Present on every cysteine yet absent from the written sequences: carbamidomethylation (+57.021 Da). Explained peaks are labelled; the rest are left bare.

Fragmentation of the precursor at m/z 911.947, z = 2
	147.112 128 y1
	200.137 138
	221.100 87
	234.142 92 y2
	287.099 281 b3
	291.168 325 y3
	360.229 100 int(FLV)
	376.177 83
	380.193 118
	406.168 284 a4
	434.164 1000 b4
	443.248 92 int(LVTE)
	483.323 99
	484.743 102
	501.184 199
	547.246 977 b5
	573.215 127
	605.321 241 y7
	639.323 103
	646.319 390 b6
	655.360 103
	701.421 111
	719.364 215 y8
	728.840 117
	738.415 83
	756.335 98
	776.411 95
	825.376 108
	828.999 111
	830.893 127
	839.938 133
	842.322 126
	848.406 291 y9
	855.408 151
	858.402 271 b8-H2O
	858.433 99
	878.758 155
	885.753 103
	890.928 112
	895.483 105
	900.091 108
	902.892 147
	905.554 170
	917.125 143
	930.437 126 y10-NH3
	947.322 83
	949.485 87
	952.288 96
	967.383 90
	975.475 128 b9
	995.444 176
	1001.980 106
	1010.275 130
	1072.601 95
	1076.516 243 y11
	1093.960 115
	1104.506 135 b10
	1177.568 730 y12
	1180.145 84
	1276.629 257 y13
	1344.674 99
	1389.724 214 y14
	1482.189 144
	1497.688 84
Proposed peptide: [Carbamyl]-GADFLVTEVENGGSLGSK (probable, 90%)
Monoisotopic mass: 1821.8745 Da; Explained intensity: 57%; Backbone bonds with an ion: 11 of 17; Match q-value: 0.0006; Organism: Homo sapiens; Measured neutral mass: 1821.879 Da; Order taken from the database: G1-D3, E8-V9, G12-L15

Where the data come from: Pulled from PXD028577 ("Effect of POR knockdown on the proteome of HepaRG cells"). Taxonomy: Homo sapiens. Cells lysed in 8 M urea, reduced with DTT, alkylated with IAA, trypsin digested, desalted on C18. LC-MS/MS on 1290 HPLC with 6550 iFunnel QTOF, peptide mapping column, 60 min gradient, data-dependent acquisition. Proteins were proteolysed with trypsin. The instrument was 6550 iFunnel Q-TOF LC/MS.